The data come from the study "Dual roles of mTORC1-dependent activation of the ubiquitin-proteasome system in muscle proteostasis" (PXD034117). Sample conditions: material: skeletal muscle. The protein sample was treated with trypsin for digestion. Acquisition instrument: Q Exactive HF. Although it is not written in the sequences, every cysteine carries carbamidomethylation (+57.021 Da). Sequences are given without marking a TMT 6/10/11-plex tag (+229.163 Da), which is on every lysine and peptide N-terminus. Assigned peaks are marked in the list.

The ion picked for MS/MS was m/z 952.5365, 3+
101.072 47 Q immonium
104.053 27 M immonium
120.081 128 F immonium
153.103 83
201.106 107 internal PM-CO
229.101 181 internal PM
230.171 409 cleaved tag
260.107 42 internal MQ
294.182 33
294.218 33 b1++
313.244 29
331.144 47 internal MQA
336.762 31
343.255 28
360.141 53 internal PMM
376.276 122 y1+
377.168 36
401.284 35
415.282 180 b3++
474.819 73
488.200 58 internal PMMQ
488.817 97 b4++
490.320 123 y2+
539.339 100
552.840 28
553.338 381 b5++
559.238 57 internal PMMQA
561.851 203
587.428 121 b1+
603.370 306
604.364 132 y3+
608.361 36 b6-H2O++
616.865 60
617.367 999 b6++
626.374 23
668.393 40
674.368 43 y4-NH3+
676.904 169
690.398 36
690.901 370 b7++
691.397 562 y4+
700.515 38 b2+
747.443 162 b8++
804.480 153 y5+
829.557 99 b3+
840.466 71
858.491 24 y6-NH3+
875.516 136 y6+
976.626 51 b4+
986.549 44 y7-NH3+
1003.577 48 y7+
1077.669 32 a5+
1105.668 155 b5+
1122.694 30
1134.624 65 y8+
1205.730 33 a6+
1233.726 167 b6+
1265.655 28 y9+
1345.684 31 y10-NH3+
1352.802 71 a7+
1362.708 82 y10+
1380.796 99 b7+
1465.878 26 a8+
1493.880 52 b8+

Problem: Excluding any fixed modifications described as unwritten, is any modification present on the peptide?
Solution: No reportable modification.

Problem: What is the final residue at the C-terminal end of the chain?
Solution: K = lysine.

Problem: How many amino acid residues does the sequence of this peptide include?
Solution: It contains 18 residues.

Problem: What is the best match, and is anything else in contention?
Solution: KIEFEQFLPMMQAISNNK [very high]

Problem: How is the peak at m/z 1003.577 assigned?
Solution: m/z 1003.577 is due to y7+, that is, the last 7 residues (QAISNNK), charge 1+.

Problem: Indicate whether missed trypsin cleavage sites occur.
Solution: 1 skipped, after K1.

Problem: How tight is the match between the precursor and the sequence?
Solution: Calc. m/z 952.5304, error +6.4 ppm.